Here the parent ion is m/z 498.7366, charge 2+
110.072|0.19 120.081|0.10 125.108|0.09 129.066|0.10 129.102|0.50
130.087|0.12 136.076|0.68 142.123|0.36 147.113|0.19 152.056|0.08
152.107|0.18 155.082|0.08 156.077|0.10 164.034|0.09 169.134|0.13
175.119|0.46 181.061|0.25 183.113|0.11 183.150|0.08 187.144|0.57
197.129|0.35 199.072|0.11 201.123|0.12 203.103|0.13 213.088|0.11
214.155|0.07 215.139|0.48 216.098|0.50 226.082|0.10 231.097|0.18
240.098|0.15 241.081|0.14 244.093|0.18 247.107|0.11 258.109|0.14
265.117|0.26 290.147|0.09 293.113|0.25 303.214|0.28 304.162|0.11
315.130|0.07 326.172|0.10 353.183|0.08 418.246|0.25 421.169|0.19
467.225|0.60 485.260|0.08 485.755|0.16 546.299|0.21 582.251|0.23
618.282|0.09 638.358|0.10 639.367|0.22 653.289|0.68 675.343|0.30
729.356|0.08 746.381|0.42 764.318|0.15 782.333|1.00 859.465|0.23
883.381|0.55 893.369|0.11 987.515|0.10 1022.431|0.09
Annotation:
- 175.119: y1 +R
- 304.162: y2 +E
- 467.225: y3 +Y
- 582.251: y4 +D
- 653.289: y5 +A
- 782.333: y6 +E
- 883.381: y7 +T
- 215.139: b2 +LT
- 764.318: y6-H2O
- 197.129: b2-H2O
- 326.172: b3-H2O
- 187.144: a2
- 203.103: TE-CO internal
- 213.088: TE-H2O internal
- 231.097: TE internal
- 265.117: YE-CO internal
- 293.113: YE internal
- 136.076: imm. Y
Peptide call: LTEADYER
Confidence: 0.99
Alternative assignments: none
Chemical formula: C42H65N11O17 | Theoretical neutral mass: 995.4560 Da | Precursor error: +2.7 ppm | Cleavages seen: 7 of 7

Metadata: Enzyme: trypsin. Instrument: Q Exactive (fragmentation by HCD).